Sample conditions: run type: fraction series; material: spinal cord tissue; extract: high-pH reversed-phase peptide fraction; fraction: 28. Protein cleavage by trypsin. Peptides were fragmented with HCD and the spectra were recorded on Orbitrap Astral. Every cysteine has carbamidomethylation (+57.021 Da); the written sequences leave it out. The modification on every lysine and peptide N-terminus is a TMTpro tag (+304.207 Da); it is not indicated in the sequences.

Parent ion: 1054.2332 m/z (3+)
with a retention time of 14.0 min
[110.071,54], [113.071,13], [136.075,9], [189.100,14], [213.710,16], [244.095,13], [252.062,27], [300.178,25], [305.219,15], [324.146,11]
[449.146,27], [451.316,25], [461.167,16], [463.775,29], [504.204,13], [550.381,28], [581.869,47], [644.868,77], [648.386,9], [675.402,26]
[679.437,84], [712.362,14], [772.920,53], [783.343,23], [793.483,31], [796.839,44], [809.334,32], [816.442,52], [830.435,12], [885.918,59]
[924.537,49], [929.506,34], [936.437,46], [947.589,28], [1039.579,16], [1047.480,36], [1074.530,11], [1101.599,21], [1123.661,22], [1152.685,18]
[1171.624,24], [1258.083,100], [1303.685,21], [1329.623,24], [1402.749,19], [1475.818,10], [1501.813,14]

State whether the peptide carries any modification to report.
No modification to report.

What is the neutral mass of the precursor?
Taking the proton mass 1.00728 off the m/z and then multiplying by 3 gives 3159.678 Da.

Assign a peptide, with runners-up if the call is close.
LETYLNLHWANVVYYSPNEVK
Certainty: firm

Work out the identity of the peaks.
ion	m/z
y1+	451.32
y2+	550.38
y3+	679.44
y4+	793.48
y8+	1303.69
y9+	1402.75
y10+	1501.81
b3+	648.39
b5+	924.54
b8++	644.87
b11++	830.44
b13++	929.51
H immonium	110.07
Y immonium	136.08

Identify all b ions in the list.
b3, b5, b8, b11 and b13.

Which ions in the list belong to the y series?
y1, y2, y3, y4, y8, y9 and y10.

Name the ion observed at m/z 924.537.
The signal at m/z 924.537 corresponds to b5+, namely the first 5 residues (LETYL), charge 1+.